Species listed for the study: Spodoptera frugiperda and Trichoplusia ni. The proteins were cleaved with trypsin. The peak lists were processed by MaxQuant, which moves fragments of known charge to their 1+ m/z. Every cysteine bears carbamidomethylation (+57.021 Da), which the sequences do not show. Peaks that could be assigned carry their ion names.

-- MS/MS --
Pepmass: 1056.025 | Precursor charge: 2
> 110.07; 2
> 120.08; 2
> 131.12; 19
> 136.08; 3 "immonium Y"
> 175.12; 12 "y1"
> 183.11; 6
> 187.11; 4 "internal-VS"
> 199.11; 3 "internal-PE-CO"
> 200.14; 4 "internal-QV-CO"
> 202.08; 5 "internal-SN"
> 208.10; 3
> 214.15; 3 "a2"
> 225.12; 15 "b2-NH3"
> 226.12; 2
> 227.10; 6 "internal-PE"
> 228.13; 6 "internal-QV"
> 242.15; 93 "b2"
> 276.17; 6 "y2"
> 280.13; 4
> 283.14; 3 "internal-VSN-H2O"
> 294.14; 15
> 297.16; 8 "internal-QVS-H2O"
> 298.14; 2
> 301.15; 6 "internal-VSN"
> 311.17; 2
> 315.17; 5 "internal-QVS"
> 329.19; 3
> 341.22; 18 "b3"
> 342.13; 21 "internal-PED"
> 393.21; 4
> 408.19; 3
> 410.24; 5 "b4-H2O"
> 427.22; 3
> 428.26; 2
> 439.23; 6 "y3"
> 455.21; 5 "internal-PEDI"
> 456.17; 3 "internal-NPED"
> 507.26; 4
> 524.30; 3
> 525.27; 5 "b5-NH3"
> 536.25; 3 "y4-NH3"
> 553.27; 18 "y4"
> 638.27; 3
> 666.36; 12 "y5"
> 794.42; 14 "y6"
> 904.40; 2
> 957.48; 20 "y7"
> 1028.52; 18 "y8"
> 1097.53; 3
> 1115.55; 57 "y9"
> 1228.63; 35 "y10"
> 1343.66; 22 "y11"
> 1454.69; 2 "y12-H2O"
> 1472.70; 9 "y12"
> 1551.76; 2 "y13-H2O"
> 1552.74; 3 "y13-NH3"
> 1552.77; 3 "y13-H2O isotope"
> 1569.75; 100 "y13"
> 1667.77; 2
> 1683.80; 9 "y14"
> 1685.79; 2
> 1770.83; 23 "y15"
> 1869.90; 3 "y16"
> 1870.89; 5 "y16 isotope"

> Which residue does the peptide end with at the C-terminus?
R (arginine).

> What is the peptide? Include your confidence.
* LQVSNPEDISAYQINYTR (very high)

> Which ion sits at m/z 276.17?
m/z 276.17 = y2; the last 2 residues (TR), charge 1+.